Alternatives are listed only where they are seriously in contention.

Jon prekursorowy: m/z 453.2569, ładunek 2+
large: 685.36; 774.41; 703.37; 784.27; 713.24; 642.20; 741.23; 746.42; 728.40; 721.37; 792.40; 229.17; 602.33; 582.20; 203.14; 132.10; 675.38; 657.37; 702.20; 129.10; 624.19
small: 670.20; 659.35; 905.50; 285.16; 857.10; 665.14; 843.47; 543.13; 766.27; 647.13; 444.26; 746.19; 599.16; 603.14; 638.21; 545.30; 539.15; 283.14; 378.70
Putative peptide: RTVSTGTAL, probability 99%
PTMs: none | Mass error: +1.6 ppm | Matched intensity: 39% | Bonds covered: 5 of 8 | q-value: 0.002 | Source protein: Optineurin (OPTN, Q96CV9) | Position in protein: 203-211 | Protein's organism: Homo sapiens
What each peak is:
132.10  y1+
203.14  y2+
444.26  b4+
545.30  b5+
602.33  b6+
703.37  b7+
774.41  b8+
685.36  b7-H2O+
378.70  b8-H2O++
675.38  a7+
746.42  a8+
905.50  prec+

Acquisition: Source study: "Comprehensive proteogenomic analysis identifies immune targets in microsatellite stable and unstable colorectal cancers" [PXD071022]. Species sampled: Homo sapiens. Sample conditions: material: primary tumor tissue (colon); clinical group: colorectal adenocarcinoma; extract: HLA class I peptides (W6/32 immunoprecipitation). No protease was added before measurement. Instrument used: Orbitrap Ascend.